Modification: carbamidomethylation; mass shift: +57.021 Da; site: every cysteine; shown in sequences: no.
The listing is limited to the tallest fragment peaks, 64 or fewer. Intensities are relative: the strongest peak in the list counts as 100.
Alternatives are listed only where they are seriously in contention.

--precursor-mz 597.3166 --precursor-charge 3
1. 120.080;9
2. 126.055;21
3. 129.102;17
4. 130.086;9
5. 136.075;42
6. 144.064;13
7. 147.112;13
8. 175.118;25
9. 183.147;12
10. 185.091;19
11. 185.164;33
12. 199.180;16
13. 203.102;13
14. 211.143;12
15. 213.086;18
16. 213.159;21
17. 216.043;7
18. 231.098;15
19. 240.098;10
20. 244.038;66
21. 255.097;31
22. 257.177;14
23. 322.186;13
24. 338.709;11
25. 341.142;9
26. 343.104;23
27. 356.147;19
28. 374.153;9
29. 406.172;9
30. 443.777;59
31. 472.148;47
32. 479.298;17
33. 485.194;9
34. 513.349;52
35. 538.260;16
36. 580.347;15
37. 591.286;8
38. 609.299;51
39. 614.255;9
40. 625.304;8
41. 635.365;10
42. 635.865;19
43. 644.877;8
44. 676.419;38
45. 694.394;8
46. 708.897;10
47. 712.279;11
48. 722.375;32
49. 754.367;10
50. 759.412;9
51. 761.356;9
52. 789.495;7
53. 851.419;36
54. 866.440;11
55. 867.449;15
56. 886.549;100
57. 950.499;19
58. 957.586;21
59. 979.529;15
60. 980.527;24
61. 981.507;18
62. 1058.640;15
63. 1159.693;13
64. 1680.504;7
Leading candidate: [+42.0106]-TETEQTTAPIYPLKR, 0.99
Cleavages seen: 11 of 14
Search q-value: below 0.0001
Source protein: Eukaryotic translation initiation factor 4E-1 (ife-1, O45551)
Position in protein: 2-16
Measured neutral mass: 1788.928 Da
Marked peaks: imm Y (136.075), b1+ (144.064), y1+ (175.118), int. PI-CO (183.147), int. TT-H2O (185.091), int. TT (203.102), int. PI (211.143), int. ET-H2O (213.086), int. ET (231.098), b2-H2O+ (255.097), y4++ (257.177), y5++ (338.709), b3-H2O+ (356.147), b3+ (374.153), y7++ (443.777), y8++ (479.298), b4-H2O+ (485.194), y4+ (513.349), y10++ (580.347), y11-H2O++ (635.365), y11-NH3++ (635.865), y5+ (676.419), y12++ (708.897), y13++ (759.412), y6+ (789.495), y7+ (886.549), y8+ (957.586), y9+ (1058.640), y10+ (1159.693)

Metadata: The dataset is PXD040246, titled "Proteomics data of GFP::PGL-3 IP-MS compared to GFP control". Species: Caenorhabditis elegans. Sample details: material: embryos; treatment: heat stress (26 °C); extract: GFP-Trap immunoprecipitation. Digestion: trypsin. MS2 spectra: HCD, acquired on Orbitrap Exploris 480.